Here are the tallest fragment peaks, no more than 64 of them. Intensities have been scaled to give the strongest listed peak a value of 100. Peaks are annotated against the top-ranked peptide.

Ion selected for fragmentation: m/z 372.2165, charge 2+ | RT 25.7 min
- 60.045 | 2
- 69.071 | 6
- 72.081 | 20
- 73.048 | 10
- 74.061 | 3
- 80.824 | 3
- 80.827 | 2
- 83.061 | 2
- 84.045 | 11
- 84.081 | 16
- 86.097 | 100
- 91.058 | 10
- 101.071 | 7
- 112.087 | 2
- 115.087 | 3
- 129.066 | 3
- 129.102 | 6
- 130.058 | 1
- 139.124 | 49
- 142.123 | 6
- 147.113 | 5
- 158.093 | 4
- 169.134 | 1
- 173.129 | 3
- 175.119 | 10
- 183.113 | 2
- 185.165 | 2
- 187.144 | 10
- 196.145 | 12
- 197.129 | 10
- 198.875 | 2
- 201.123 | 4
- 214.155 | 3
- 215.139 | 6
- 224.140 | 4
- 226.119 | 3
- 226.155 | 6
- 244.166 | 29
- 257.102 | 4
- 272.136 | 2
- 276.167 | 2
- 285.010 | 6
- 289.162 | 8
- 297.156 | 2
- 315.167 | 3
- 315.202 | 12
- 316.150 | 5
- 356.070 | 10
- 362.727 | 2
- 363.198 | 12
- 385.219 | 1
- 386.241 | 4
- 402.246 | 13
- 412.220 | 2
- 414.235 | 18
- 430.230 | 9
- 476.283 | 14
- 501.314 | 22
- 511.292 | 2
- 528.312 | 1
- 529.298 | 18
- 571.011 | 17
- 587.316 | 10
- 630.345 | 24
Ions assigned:
147.113: y1
244.166: y2
315.202: y3
430.230: y4
529.298: y5
630.345: y6
215.139: b2
129.102: y1-H2O
226.155: y2-H2O
412.220: y4-H2O
511.292: y5-H2O
197.129: b2-H2O
187.144: a2
173.129: int(TV-CO)
183.113: int(TV-H2O)
201.123: int(TV)
316.150: int(TVD)
72.081: immonium V
74.061: immonium T
84.081: immonium K-NH3
86.097: immonium L/I
Sequence: ITVDAPK
Est. probability: 0.90
Theoretical neutral mass: 742.4225 Da
Matched intensity: 49%
Backbone bonds with an ion: 6 of 6
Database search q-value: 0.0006
Neutral mass: 742.418 Da
Stretches of unproven order: none

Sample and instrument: Species of origin: Schistosoma mansoni. Sample conditions: material: esophageal fragment; time: adult, 45 days after mouse infection. Protease used: trypsin.